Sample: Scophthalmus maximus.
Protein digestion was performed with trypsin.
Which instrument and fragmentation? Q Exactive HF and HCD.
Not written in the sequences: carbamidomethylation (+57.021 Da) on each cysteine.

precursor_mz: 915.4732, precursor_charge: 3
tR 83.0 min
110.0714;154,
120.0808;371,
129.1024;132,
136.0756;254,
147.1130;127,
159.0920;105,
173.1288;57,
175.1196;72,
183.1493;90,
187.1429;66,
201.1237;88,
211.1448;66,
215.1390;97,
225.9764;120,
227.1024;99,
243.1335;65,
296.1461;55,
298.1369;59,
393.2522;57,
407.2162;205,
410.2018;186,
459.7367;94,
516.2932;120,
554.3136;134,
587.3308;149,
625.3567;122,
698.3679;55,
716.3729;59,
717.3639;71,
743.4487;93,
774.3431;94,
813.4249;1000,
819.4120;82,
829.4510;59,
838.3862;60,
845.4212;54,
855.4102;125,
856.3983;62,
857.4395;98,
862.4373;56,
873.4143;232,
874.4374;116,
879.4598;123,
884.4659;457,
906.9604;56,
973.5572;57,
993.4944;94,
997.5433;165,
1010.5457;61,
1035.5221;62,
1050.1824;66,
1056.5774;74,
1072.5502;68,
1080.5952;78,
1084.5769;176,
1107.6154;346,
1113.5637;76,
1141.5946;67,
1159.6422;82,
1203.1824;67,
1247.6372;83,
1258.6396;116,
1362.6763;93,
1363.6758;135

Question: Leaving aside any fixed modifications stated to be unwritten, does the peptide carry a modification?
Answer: No modifications to list.

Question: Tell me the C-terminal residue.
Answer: Arginine, i.e. R.

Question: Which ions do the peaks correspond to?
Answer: 120.0808: Imm-F, 136.0756: Imm-Y, 159.0920: Imm-W, 173.1288: internal LS-28, 175.1196: y1, 183.1493: internal PI-28, 201.1237: internal LS, 211.1448: internal PI, 227.1024: internal PE, 407.2162: y7^2, 516.2932: y4, 587.3308: y5, 625.3567: internal PILSVD, 698.3679: y6-18, 716.3729: y6, 774.3431: b7, 813.4249: y7, 845.4212: a8, 855.4102: b8-18, 873.4143: b8, 879.4598: y16-17^2, 884.4659: y8, 997.5433: y9, 1084.5769: y10, 1247.6372: y11, 1362.6763: y12, 1363.6758: y12+i

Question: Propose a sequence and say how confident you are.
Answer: SWSQDLGVPILSVDYSLAPEAPFPR 99%

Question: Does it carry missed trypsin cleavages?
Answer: None present.

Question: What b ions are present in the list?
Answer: b7 and b8.